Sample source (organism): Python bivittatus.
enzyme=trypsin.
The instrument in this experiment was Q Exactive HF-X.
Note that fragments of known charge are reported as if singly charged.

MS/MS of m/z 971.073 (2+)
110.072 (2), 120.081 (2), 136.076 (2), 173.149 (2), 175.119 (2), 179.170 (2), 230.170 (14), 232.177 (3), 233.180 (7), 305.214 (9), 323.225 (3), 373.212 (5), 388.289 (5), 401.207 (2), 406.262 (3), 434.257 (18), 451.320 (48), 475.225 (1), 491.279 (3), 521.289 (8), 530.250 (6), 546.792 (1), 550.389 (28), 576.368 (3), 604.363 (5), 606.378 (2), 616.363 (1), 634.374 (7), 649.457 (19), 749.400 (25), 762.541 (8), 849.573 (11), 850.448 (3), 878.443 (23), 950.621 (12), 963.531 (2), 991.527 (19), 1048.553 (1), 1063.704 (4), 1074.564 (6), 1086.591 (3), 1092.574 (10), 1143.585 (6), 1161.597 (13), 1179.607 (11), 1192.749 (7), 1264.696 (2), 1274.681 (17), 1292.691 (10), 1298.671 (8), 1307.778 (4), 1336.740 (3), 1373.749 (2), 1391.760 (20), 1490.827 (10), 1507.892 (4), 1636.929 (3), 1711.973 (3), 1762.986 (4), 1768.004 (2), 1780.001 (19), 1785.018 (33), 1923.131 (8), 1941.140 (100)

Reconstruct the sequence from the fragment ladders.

The precursor ion at m/z 971.073 carries charge 2+, so its neutral mass is 1940.131 Da.

y-ion series, C-terminus onward, starting at 19.018 (water plus a proton):
y1 451.320: +432.302 = K(+304.21)
y2 550.389: +99.069 = V
y3 649.457: +99.068 = V
y4 762.541: +113.084 = L/I
y5 849.573: +87.032 = S
y6 950.621: +101.048 = T
y7 1063.704: +113.083 = L/I
y8 1192.749: +129.045 = E
y9 1307.778: +115.029 = D
y11 1507.892: +200.114 = a gap (could be L/I + S, or T + V, in either order)
The whole peptide (MH+) lies 433.25 above the last y ion, matching E with the terminal +304.21

b series, N-terminal end first, starting from the mass of a proton (1.007):
b1 434.257: +433.250 = E with the terminal +304.21
b2 521.289: +87.032 = S
b3 634.374: +113.085 = L/I
b4 749.400: +115.026 = D
b5 878.443: +129.043 = E
b6 991.527: +113.084 = L/I
b7 1092.574: +101.047 = T
b8 1179.607: +87.033 = S
b9 1292.691: +113.084 = L/I
b10 1391.760: +99.069 = V
b11 1490.827: +99.067 = V
Last b -> MH+ - H2O (whole peptide): 432.30 = K(+304.21)

Matched peptide: [+304.2071]-ESLDELTSLVVK[+304.2071]. Calculated mass: 1940.133 Da. The masses do not tell L from I, so that choice is not read from the ladders.

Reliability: 0.99
Fragment matches: 1941.140: precursor; 451.320: y1; 550.389: y2; 749.400: b4; 878.443: b5; 1391.760: b10; 991.527: b6; 649.457: y3; 434.257: b1; 1274.681: b9-H2O; 1161.597: b8-H2O; 950.621: y6; 849.573: y5; 1179.607: b8; 1092.574: b7; 1490.827: b11; 1292.691: b9; 305.214: cleaved tag; 521.289: b2; 762.541: y4; 634.374: b3; 1192.749: y8; 1074.564: b7-H2O; 1063.704: y7; 1507.892: y11; 1307.778: y9; 406.262: a1; 850.448: a5; 963.531: a6; 1264.696: a9; 606.378: a3; 1373.749: b10-H2O; 616.363: b3-H2O